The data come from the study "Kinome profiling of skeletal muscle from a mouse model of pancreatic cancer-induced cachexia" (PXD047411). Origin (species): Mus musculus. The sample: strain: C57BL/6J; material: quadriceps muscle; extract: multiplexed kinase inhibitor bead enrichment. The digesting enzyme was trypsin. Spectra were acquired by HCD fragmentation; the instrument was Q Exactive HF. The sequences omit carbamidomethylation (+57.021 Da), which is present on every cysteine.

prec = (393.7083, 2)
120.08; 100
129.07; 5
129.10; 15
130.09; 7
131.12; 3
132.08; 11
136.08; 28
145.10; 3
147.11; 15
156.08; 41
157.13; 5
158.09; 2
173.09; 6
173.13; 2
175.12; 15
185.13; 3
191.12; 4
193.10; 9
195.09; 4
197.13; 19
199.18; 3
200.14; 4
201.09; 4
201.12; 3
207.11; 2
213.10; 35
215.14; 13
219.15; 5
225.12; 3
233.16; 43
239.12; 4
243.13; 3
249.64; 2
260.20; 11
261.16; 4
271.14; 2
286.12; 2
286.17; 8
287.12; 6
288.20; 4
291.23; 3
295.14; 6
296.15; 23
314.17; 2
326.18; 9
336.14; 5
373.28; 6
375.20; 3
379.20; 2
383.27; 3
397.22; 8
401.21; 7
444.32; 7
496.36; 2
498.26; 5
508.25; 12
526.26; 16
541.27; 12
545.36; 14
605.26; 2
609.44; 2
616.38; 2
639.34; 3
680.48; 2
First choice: FIEALGH 99%
Modified residues: none; Error: -6.5 ppm; Cleavages seen: 6 of 6; Residues whose order the peaks leave open: none
Assigned peaks:
m/z 120.08: imm F
m/z 233.16: a2
m/z 156.08: y1
m/z 213.10: y2
m/z 526.26: y5
m/z 215.14: IE-CO internal
m/z 508.25: y5-H2O
m/z 326.18: y3
m/z 397.22: y4
m/z 173.09: EA-CO internal
m/z 157.13: AL-CO internal
m/z 195.09: y2-H2O
m/z 261.16: b2
m/z 201.09: EA internal
m/z 185.13: AL internal
m/z 225.12: IE-H2O internal
m/z 243.13: IE internal
m/z 639.34: y6
m/z 314.17: IEA internal